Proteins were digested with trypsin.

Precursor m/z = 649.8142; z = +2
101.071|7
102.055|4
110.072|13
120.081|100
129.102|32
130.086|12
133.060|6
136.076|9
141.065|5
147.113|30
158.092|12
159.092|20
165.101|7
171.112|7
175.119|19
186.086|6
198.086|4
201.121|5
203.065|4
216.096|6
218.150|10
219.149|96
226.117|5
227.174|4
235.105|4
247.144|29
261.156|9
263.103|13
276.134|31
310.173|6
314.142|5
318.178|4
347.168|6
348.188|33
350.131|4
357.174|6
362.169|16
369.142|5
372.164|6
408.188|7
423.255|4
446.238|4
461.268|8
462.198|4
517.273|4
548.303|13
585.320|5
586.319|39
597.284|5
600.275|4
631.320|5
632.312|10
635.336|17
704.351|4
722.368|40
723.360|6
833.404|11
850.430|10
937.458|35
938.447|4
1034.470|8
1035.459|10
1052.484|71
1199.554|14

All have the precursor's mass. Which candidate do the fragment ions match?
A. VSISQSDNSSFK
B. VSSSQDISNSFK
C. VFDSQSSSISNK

It's C: VFDSQSSSISNK.

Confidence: very strong, 99%
Labelled peaks: immonium Q at 101.07; immonium F at 120.08; y1-H2O at 129.10; y1-NH3 at 130.09; y1 at 147.11; int. SQ-H2O at 198.09; int. DS at 203.07; int. SQ at 216.10; a2 at 219.15; b2 at 247.14; y2 at 261.16; int. FD at 263.10; y3 at 348.19; b3 at 362.17; y4 at 461.27; y5 at 548.30; y11^2 at 600.28; y6 at 635.34; y7-H2O at 704.35; y7 at 722.37; y8-NH3 at 833.40; y8 at 850.43; y9 at 937.46; y10-H2O at 1034.47; y10-NH3 at 1035.46; y10 at 1052.48; y11 at 1199.55